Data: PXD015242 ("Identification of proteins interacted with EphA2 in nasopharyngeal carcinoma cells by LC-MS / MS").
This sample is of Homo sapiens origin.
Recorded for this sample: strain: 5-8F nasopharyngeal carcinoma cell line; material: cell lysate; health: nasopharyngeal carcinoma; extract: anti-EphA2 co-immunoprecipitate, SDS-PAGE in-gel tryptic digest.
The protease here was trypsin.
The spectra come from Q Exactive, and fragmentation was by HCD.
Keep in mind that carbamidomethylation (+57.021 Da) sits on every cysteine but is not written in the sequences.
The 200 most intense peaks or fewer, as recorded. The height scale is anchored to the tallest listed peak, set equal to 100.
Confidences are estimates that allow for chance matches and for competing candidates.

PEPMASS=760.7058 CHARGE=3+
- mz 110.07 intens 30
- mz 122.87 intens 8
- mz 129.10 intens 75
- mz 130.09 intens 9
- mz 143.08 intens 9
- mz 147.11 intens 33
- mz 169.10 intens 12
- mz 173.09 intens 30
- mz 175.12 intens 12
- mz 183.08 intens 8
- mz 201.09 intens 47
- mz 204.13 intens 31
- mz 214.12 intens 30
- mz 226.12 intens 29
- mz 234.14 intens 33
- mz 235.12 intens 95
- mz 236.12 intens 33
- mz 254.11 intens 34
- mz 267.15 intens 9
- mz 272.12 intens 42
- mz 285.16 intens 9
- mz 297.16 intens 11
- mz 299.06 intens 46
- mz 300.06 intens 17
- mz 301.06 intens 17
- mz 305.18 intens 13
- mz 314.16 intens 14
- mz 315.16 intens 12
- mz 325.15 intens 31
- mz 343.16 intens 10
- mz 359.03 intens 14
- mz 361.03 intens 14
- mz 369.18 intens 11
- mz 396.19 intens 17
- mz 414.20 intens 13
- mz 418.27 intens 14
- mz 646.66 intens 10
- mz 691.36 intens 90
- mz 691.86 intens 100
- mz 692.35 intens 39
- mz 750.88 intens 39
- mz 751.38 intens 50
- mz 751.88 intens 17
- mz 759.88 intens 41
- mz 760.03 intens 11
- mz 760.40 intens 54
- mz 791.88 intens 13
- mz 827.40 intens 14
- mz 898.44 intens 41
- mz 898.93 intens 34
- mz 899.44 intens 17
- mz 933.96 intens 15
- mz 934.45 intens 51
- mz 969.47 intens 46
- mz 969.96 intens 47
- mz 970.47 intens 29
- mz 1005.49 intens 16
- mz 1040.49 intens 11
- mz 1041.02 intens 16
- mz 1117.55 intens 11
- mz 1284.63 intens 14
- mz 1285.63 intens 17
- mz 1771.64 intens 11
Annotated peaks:
| m/z | ion |
|---|---|
| 175.12 | y1 |
| 285.16 | y5^2+ |
| 827.40 | y7 |
| 414.20 | y7^2+ |
| 898.44 | y8 |
| 969.47 | y9 |
| 1040.49 | y10 |
| 1041.02 | y21^2+ |
| 691.86 | b15^2+ |
| 791.88 | b17^2+ |
| 183.08 | b2-NH3 |
| 214.12 | int AAA |
| 254.11 | int AAE-H2O |
| 272.12 | int AAE |
| 343.16 | int AAAE |
| 692.35 | b15^2+ iso1 |
| 899.44 | y8 iso1 |
| 970.47 | y9 iso1 |
Best hit: QAGGGLRSSESLPAAAEEAPEPR
Confidence in the match: fairly high
Backbone bonds with an ion: 8 of 22; Measured neutral mass: 2279.096 Da; Residues whose order the peaks leave open: Q1-A2, G3-P13, A19-P22